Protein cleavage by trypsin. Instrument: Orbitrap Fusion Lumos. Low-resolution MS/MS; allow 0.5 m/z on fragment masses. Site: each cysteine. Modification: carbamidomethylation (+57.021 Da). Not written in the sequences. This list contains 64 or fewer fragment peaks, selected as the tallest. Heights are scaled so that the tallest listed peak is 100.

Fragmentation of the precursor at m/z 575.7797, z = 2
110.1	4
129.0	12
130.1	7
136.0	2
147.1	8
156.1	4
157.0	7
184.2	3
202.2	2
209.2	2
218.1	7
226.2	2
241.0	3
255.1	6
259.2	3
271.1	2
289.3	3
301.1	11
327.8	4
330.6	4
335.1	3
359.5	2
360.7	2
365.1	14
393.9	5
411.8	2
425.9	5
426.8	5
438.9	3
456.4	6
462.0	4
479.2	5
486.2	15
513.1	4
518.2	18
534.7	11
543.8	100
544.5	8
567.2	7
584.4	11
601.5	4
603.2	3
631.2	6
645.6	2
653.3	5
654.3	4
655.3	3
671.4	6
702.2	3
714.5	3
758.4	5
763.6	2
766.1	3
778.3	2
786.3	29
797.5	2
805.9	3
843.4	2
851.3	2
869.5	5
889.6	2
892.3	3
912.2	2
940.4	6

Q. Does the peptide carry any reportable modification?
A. Yes (oxidation on M8).

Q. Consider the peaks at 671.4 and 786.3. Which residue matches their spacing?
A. Peak-to-peak difference 114.9; matches aspartate (D), residue mass 115.0.

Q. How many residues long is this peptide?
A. Number of residues: 10.

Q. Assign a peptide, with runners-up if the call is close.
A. DRLAQSDM(ox)AK [0.99]

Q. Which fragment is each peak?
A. 129.0 y1-H2O, 147.1 y1, 218.1 y2, 255.1 b2-NH3, 365.1 y3, 456.4 b4, 518.2 y9^2, 584.4 b5, 653.3 b6-H2O, 671.4 b6, 786.3 b7

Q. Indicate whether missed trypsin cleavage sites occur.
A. Missed cleavages: 1; C-terminal to R2.

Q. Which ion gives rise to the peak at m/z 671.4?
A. It is b6 at m/z 671.4: the first 6 residues (DRLAQS), charge 1+.

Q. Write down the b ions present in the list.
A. b4, b5, b6 and b7.

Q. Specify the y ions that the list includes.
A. y1, y2, y3 and y9.